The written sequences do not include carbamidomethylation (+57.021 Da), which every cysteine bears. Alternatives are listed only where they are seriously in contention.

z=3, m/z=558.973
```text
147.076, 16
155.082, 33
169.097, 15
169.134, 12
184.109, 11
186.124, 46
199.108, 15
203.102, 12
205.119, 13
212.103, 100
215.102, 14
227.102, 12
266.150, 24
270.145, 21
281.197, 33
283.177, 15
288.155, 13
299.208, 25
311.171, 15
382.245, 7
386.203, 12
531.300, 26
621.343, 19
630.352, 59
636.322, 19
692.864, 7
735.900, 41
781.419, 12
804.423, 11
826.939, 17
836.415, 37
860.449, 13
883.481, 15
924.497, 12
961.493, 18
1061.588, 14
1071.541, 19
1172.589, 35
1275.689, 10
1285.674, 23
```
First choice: GKLTGMAFRVPTPNVS
ID confidence: 90%
Modifications: none | Formula: C74H123N21O21S | Explained intensity: 36% | Bonds covered: 5 of 15 | Measured neutral mass: 1673.897 Da | Residues whose order the peaks leave open: G1-K2, T4-V10, P11-T12, P13-N14, V15-S16
Ion assignments: 205.119 y2; 186.124 b2; 299.208 b3; 1061.588 b10; 531.300 b10++; 630.352 b12++; 735.900 b14++; 169.097 b2-NH3; 281.197 b3-H2O; 382.245 b4-H2O; 621.343 b12-H2O++; 311.171 int. PNV

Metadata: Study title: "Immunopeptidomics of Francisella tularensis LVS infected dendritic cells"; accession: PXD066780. The spectra come from peptides that were not subjected to protease digestion. Analysis was carried out on Q Exactive.